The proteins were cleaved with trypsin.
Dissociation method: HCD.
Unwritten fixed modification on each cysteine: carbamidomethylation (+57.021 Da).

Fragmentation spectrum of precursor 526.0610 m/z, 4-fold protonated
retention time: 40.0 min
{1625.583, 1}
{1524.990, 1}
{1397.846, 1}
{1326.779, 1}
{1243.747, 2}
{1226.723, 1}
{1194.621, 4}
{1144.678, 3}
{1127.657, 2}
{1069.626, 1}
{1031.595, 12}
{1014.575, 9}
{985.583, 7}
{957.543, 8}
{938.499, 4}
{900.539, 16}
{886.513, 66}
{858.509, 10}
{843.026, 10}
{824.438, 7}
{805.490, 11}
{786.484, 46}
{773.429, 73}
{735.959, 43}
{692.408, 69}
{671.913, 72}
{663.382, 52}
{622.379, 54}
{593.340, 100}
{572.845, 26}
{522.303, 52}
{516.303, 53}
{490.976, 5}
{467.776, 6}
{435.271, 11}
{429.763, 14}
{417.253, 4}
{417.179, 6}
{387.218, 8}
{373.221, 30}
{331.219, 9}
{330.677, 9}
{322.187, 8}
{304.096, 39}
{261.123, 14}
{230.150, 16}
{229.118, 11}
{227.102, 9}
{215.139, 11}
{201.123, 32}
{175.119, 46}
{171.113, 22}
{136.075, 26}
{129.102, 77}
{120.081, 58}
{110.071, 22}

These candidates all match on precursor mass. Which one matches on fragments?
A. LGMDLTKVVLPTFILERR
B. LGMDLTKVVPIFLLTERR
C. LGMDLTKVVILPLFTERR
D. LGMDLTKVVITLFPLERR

A, peptide LGMDLTKVVLPTFILERR.

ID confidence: 0.99
Peak labels: imm F = 120.081, b2 = 171.113, y1 = 175.119, int DL-CO = 201.123, int LT = 215.139, int DL = 229.118, int TK = 230.150, int GMD = 304.096, y2 = 331.219, b4 = 417.179, y6++ = 417.253, y7++ = 467.776, y12+++ = 490.976, y8++ = 516.303, y9++ = 572.845, y10++ = 622.379, y17+++ = 663.382, y11++ = 671.913, y12++ = 735.959, y13++ = 786.484, y14++ = 843.026, y15++ = 900.539, b9 = 957.543, y8-NH3 = 1014.575, y8 = 1031.595, y9-NH3 = 1127.657, y9 = 1144.678, y10-NH3 = 1226.723, y10 = 1243.747